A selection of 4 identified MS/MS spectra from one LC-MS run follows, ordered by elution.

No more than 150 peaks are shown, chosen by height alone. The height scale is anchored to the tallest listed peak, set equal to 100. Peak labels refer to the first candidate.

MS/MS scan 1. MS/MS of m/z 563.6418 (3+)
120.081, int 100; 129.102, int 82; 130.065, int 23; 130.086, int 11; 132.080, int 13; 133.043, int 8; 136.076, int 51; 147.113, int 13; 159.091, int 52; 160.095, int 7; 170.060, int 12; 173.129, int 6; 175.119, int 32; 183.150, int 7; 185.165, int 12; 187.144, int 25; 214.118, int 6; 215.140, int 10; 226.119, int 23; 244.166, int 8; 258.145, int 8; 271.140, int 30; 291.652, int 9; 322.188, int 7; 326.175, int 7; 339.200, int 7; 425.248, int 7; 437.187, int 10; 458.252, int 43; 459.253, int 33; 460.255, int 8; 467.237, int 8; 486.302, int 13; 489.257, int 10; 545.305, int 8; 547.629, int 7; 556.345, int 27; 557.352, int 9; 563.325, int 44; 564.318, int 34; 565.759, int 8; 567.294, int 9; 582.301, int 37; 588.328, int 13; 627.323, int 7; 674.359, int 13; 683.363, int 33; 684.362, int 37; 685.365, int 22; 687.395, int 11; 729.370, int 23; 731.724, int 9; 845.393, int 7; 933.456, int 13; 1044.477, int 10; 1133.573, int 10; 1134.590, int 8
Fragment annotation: y1+ +K (147.113) | y2+ +P (244.166) | y5+ +HNS (582.301) | y5++ (291.652) | y6+ +F (729.370) | y8+ +GF (933.456) | y8++ (467.237) | y10+ +SL (1133.573) | y10++ (567.294) | y12++ +TL (674.359) | b4+ (556.345) | b5++ +S (322.188) | y1-H2O+ (129.102) | y1-NH3+ (130.086) | y4-H2O++ (214.118) | b3-H2O+ (425.248) | b9-H2O++ (545.305) | int. SLG (258.145) | Imm-F (120.081) | b4+ isotope (557.352)
Match: VK[+114.0429]TLSLGFFHNSPK (confident, 99%)
Mass error: -0.6 ppm; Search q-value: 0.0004; Observed mass: 1687.904 Da

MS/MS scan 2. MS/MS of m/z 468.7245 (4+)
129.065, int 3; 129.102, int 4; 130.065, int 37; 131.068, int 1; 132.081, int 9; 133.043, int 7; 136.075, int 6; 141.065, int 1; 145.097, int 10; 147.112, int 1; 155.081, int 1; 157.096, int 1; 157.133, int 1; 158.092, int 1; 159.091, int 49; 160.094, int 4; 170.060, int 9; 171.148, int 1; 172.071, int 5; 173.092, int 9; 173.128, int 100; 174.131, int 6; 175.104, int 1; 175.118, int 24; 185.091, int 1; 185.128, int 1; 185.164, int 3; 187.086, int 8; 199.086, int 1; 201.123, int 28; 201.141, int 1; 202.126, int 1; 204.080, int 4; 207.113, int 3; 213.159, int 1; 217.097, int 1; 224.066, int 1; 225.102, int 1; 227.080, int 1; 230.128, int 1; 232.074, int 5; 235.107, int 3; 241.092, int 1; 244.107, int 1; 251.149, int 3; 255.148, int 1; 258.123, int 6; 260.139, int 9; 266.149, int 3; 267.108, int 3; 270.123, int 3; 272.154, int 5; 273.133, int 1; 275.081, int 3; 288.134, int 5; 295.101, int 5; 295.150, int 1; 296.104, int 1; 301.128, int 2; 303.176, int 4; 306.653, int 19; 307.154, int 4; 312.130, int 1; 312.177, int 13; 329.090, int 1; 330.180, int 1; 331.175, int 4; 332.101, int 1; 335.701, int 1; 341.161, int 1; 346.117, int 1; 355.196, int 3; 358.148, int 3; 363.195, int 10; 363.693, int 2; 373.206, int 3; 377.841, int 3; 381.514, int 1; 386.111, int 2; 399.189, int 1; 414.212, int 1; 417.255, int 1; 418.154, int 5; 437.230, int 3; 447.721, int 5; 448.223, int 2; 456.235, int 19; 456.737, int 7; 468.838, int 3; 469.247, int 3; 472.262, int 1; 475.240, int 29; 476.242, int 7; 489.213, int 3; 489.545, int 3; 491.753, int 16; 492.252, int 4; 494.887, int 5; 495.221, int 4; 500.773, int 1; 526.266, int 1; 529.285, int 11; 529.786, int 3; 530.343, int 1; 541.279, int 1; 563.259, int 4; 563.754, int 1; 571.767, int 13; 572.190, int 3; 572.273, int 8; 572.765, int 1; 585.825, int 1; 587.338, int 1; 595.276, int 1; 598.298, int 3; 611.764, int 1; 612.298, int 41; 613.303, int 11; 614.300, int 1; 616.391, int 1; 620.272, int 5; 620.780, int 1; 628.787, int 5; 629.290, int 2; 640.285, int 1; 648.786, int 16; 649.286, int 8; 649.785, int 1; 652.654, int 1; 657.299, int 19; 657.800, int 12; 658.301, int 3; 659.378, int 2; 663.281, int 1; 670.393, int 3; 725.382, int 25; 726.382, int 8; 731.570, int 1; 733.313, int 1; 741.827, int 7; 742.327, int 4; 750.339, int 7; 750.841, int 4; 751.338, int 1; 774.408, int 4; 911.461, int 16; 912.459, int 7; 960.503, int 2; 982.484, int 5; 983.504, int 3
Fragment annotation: y1+ +R (175.118) | y2+ +H (312.177) | y3+ +Y (475.240) | y4+ +H (612.298) | y4++ (306.653) | y5+ +L (725.382) | y5++ (363.195) | y6+ +W (911.461) | y6++ (456.235) | y7++ +A (491.753) | y8++ +C[+57.0215] (571.767) | y8+++ (381.514) | y9++ +N (628.787) | y10++ +G (657.299) | y11++ +W (750.339) | b2+ +SL (201.123) | b4+ +AT (373.206) | y1-NH3+ (158.092) | y2-NH3+ (295.150) | y4-NH3+ (595.276) | y6-NH3++ (447.721) | y8-NH3++ (563.259) | y9-NH3++ (620.272) | y10-NH3++ (648.786) | y11-NH3++ (741.827) | b4-H2O+ (355.196) | b5-H2O+ (541.279) | b6-H2O+ (598.298) | a2+ (173.128) | int. AT-CO (145.097) | int. AT-H2O (155.081) | int. LA-CO (157.133) | int. GN (172.071) | int. AT (173.092) | int. LA (185.128) | int. C[+57.0215]A-CO (204.080) | int. AW-CO (230.128) | int. C[+57.0215]A (232.074) | int. WG (244.107) | int. LH (251.149) | int. AW (258.123) | int. TW-CO (260.139) | int. TW-H2O (270.123) | int. HY-CO (273.133) | int. NC[+57.0215] (275.081) | int. TW (288.134) | int. HY (301.128) | int. GNC[+57.0215] (332.101) | int. NC[+57.0215]A (346.117) | int. WGN (358.148) | int. LHY (414.212) | int. C[+57.0215]AW (418.154) | int. WLH (437.230) | Imm-C(cam) (133.043) | Imm-Y (136.075) | Imm-W (159.091) | Imm-W isotope (160.094) | a2+ isotope (174.131) | b2+ isotope (202.126) | y4++ isotope (307.154) | y5++ isotope (363.693) | y6-NH3++ isotope (448.223) | y6++ isotope (456.737) | y3+ isotope (476.242) | y7++ isotope (492.252) | y8++ isotope (572.273) | y4+ isotope (613.303) | y9-NH3++ isotope (620.780) | y9++ isotope (629.290) | y10-NH3++ isotope (649.286) | y10-NH3++ 2nd isotope (649.785) | y10++ isotope (657.800) | y10++ 2nd isotope (658.301) | y5+ isotope (726.382) | y11-NH3++ isotope (742.327) | y11++ isotope (750.841) | y11++ 2nd isotope (751.338) | y6+ isotope (912.459)
Match: SLATWGNC[+57.0215]AWLHYHR (confident, 99%)
Mass error: +0.2 ppm; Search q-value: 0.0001; Observed mass: 1870.869 Da

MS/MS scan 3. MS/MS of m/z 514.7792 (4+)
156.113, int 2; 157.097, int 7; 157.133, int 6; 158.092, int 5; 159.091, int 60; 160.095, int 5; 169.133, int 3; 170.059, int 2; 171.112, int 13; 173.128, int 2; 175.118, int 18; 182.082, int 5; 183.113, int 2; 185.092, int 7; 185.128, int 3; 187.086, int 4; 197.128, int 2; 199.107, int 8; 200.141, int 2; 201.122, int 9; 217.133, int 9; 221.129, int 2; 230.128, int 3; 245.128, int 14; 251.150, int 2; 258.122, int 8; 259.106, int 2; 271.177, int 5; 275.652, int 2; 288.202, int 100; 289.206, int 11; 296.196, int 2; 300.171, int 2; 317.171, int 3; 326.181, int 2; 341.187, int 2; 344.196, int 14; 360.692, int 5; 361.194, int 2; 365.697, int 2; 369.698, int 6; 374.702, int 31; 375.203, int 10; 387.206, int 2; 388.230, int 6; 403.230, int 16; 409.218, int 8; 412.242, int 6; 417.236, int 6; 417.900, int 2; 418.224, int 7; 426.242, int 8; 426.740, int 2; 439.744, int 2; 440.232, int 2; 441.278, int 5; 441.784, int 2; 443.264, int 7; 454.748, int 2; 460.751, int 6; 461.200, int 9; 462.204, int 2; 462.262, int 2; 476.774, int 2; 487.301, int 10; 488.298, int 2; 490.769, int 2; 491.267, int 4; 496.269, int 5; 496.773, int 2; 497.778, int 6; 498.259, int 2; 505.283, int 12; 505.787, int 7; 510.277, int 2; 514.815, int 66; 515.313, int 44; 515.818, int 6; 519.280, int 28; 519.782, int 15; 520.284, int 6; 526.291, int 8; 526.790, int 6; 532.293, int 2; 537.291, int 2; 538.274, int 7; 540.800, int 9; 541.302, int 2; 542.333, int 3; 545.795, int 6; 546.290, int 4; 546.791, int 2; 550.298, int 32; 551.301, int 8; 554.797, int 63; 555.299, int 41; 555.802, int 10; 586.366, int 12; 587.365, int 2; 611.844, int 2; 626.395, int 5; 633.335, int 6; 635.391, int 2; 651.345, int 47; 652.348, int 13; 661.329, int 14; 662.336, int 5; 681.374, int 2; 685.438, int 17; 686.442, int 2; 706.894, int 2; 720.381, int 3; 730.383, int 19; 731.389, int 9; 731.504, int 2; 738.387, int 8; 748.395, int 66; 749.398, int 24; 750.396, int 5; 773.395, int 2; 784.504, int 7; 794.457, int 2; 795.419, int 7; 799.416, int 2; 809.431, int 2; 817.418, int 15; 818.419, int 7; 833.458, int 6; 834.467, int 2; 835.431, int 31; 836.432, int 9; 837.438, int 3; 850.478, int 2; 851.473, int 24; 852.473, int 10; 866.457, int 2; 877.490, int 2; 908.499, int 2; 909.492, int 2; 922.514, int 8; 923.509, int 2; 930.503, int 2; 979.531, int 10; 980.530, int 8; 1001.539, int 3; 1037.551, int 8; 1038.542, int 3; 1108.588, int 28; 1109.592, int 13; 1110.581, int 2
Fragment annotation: y1+ +R (175.118) | y2+ +L (288.202) | y3+ +D (403.230) | y4+ +F (550.298) | y4++ (275.652) | y6+ +PT (748.395) | y6++ (374.702) | y7+ +S (835.431) | y9++ +AI (510.277) | b4+ (538.274) | b5++ +L (326.181) | b6+ +S (738.387) | b6++ (369.698) | b7+ +L (851.473) | b7++ (426.242) | b8+ +W (1037.551) | b8++ (519.280) | b9+ +A (1108.588) | b9++ (554.797) | y1-NH3+ (158.092) | y2-NH3+ (271.177) | y6-H2O+ (730.383) | y6-H2O++ (365.697) | y7-H2O+ (817.418) | y8-H2O+ (930.503) | y9-H2O+ (1001.539) | b6-H2O+ (720.381) | b6-H2O++ (360.692) | b7-H2O+ (833.458) | b7-H2O++ (417.236) | b9-H2O++ (545.795) | b9-NH3++ (546.290) | int. SP-CO (157.097) | int. AI-CO (157.133) | int. PT-CO (171.112) | int. LS-CO (173.128) | int. LS-H2O (183.113) | int. SP (185.092) | int. AI (185.128) | int. PT (199.107) | int. LS (201.122) | int. WA-CO (230.128) | int. HL (251.150) | int. WA (258.122) | int. LW (300.171) | int. ASHL (409.218) | int. PTFD (461.200) | Imm-W (159.091) | Imm-W isotope (160.095) | y2+ isotope (289.206) | b6-H2O++ isotope (361.194) | y6++ isotope (375.203) | b7++ isotope (426.740) | int. PTFD isotope (462.204) | b8++ isotope (519.782) | b8++ 2nd isotope (520.284) | b9-NH3++ isotope (546.791) | y4+ isotope (551.301) | b9++ isotope (555.299) | b9++ 2nd isotope (555.802) | y6-H2O+ isotope (731.389) | y6+ isotope (749.398) | y6+ 2nd isotope (750.396) | y7-H2O+ isotope (818.419) | b7-H2O+ isotope (834.467) | y7+ isotope (836.432) | y7+ 2nd isotope (837.438) | b7+ isotope (852.473) | b9+ isotope (1109.592)
Match: K[+114.0429]ASHLSLWAISPTFDLR (confident, 99%)
Mass error: -1.2 ppm; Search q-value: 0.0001; Observed mass: 2055.088 Da

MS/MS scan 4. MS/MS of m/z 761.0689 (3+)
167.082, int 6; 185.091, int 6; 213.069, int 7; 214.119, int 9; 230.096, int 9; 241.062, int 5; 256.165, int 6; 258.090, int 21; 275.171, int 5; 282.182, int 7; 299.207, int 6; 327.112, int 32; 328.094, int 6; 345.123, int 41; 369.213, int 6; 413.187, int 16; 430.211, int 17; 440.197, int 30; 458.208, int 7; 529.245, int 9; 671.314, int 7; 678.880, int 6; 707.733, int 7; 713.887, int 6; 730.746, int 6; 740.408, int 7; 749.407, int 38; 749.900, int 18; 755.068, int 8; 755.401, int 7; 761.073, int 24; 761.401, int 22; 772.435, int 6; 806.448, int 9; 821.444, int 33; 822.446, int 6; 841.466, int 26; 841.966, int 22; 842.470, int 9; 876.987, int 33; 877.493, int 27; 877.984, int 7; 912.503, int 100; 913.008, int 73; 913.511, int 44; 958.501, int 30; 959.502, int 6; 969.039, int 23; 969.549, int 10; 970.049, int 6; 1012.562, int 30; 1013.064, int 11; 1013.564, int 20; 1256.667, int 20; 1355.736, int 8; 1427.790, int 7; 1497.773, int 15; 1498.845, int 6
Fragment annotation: y3+ +AGK (275.171) | y7+ (821.444) | y8+ +H (958.501) | y11+ +NAL (1256.667) | y12+ +V (1355.736) | y13++ +A (713.887) | y14++ +A (749.407) | y16++ +AI (841.466) | y17++ +A (876.987) | y18++ +A (912.503) | y19++ +I (969.039) | y20++ +S (1012.562) | y21+++ +P (707.733) | b2+ +C[+57.0215]P (258.090) | b3+ +S (345.123) | b4+ +I (458.208) | b5+ +A (529.245) | b7+ +AA (671.314) | b3-H2O+ (327.112) | b4-H2O+ (440.197) | a2+ (230.096) | a4+ (430.211) | precursor-H2O+++ (755.068) | precursor+++ (761.073) | int. PS-H2O (167.082) | int. PS (185.091) | int. VN (214.119) | int. IAA (256.165) | int. PSIA (369.213) | precursor-H2O+++ isotope (755.401) | precursor+++ isotope (761.401) | y7+ isotope (822.446) | y16++ isotope (841.966) | y16++ 2nd isotope (842.470) | y17++ isotope (877.493) | y18++ isotope (913.008) | y18++ 2nd isotope (913.511) | y8+ isotope (959.502) | y20++ isotope (1013.064) | y20++ 2nd isotope (1013.564)
Match: C[+57.0215]PSIAAAIAAVNALHGRWFAGK (confident, 99%)
Mass error: -4.4 ppm; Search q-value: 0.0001; Observed mass: 2280.185 Da

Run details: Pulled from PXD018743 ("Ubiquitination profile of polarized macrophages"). The sample was sourced from Mus musculus. Conditions of this sample: material: macrophages; treatment: lipopolysaccharide; extract: K-ε-GG ubiquitin remnant peptide enrichment. Proteolysis: trypsin. MS instrument: Q Exactive | fragmentation: HCD.